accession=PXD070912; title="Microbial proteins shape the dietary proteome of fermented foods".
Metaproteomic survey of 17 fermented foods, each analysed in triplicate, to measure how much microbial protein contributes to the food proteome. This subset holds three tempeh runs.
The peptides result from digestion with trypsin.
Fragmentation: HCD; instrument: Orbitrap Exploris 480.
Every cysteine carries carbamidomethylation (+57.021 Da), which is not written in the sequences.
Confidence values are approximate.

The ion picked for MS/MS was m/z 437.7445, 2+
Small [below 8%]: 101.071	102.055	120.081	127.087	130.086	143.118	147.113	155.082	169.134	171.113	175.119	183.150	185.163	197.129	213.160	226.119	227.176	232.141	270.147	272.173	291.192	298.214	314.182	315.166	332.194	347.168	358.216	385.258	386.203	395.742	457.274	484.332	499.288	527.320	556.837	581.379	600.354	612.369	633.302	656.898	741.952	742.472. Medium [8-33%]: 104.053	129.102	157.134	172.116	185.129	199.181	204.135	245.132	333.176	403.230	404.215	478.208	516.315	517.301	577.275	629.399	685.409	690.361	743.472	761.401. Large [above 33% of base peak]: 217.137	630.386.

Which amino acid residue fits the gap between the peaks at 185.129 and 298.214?
Taking the difference yields 113.085, in agreement with leucine or isoleucine (L/I), residue mass 113.084.

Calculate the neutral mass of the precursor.
That works out to 873.474 Da: (m/z − 1.00728) × 2.

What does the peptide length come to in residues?
8 residues.

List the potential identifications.
- IALVMDGR (prob. 99%)

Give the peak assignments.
{"imm. M": 104.053, "a2+": 157.134, "y1+": 175.119, "b2+": 185.129, "y2+": 232.141, "b3+": 298.214, "y3+": 347.168, "y4+": 478.208, "y5+": 577.275, "y6+": 690.361, "y7+": 761.401}